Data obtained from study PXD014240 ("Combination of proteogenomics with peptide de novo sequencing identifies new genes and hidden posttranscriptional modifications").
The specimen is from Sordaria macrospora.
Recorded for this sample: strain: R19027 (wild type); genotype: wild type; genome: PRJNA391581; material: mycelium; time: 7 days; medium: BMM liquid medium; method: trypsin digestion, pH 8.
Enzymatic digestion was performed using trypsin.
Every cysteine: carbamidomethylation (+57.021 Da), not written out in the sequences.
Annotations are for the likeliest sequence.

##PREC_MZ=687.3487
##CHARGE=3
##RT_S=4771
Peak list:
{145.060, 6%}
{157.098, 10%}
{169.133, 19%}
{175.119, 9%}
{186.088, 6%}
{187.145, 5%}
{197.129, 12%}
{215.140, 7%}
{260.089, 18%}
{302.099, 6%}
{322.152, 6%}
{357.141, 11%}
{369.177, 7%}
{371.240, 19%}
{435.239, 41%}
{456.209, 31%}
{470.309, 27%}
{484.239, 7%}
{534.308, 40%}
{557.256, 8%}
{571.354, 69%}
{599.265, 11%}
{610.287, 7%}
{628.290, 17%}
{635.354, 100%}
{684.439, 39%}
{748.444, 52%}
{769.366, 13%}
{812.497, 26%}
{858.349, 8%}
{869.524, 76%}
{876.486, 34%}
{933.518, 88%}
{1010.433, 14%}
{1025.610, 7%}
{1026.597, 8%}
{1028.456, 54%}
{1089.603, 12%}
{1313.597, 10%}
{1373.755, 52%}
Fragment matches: 145.060 is b2, 157.098 is GV internal, 169.133 is PV-CO internal, 175.119 is y1, 186.088 is GGA internal, 187.145 is LT-CO internal, 197.129 is PV internal, 215.140 is LT internal, 260.089 is b3, 302.099 is ADD internal, 322.152 is y2, 357.141 is b4, 369.177 is GDPV internal, 371.240 is y3-CH4SO, 435.239 is y3, 456.209 is b5, 470.309 is y4-CH4SO, 484.239 is PVTAD internal, 534.308 is y4, 557.256 is b6, 571.354 is y5-CH4SO, 599.265 is PVTADD internal, 610.287 is b7-H2O, 628.290 is b7, 635.354 is y5, 684.439 is y6-CH4SO, 748.444 is y6, 812.497 is y8-CH4SO, 858.349 is b9, 869.524 is y9-CH4SO, 876.486 is y8, 933.518 is y9, 1010.433 is b11-H2O, 1025.610 is y11-CH4SO, 1028.456 is b11, 1089.603 is y11
Rank 1: SGDPVTADDLGVGGALTVLM(ox)R (confidence 0.99)
Modifications: oxidation on M20
Formula: C86H146N24O32S
Monoisotopic mass: 2059.0256 Da
Intensity explained: 92%
Bond coverage: 17 of 20
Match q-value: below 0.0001
Neutral mass: 2059.024 Da
Stretches of unproven order: S1-G2, G14-A15